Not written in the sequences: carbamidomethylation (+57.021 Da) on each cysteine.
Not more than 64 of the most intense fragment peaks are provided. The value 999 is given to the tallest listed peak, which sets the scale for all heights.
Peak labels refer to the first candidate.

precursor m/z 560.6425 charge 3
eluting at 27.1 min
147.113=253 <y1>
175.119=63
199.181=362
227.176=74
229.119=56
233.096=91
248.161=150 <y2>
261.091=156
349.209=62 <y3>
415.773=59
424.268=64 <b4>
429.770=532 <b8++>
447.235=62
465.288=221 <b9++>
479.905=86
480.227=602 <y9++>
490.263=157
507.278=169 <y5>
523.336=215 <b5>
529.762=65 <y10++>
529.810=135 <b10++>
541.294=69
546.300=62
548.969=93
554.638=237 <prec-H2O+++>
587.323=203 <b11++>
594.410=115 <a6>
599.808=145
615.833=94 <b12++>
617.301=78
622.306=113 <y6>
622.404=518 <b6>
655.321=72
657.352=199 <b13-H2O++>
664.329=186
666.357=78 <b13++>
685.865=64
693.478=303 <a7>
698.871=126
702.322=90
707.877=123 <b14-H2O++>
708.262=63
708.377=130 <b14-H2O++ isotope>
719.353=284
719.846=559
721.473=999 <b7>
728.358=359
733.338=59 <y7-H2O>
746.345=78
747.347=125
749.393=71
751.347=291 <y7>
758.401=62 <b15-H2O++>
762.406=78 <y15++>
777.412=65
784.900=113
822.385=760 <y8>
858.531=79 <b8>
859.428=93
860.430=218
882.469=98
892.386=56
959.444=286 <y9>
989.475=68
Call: RPGLVVVHAEDGTTTK
Chance of being right: 99%
PTMs: none; Calculated monoisotopic mass: 1678.9002 Da; Precursor mass error: +3.2 ppm; Explained intensity: 62%; Backbone bonds with an ion: 13 of 15

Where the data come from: The sample material stems from Cricetulus griseus. The sample: strain: CHO-K1GS (non-antibody producing); material: cell pellet; medium: CD FortiCHO with 4 mM L-glutamine; treatment: cycloheximide before harvest; dose: 100 µg/ml for 5 min; time: 96 h (exponential phase). Digestion: trypsin. Measured on Orbitrap Eclipse (HCD).